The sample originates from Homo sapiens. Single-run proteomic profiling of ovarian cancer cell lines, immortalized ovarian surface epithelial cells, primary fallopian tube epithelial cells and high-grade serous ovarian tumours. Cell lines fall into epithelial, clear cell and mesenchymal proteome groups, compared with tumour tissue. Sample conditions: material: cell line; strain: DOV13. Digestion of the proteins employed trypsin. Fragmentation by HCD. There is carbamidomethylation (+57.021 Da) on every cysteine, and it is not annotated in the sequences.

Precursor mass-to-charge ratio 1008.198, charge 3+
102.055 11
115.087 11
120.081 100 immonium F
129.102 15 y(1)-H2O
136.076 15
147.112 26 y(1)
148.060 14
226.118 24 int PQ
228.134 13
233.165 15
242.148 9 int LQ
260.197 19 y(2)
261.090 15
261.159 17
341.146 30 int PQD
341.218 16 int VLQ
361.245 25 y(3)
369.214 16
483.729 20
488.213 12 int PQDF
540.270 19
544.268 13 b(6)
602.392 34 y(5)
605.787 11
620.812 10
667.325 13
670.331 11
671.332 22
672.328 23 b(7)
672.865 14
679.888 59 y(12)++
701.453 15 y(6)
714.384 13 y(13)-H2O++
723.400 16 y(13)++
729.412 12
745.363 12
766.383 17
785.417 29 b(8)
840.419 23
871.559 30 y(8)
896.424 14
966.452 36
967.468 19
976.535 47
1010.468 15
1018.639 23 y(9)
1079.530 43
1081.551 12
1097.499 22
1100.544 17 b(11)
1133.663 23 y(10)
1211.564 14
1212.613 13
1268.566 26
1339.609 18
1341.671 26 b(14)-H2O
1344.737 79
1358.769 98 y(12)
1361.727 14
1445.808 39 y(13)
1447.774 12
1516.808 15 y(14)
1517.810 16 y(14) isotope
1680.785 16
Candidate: ASGSLQQLSLDSATFASPQDFGLVLQTLK (high, 99%)
Mods: none; Molecular formula: C134H216N34O45; Theoretical neutral mass: 3021.5659 Da; Matched intensity: 52%; From protein: Leucine-rich repeat-containing protein 41 (LRRC41, Q15345); Protein's organism: Homo sapiens; Precursor neutral mass: 3021.572 Da; Stretches of unproven order: A1-Q6, S9-D11, S12-F15, P18-Q19, G22-L23, L25-Q26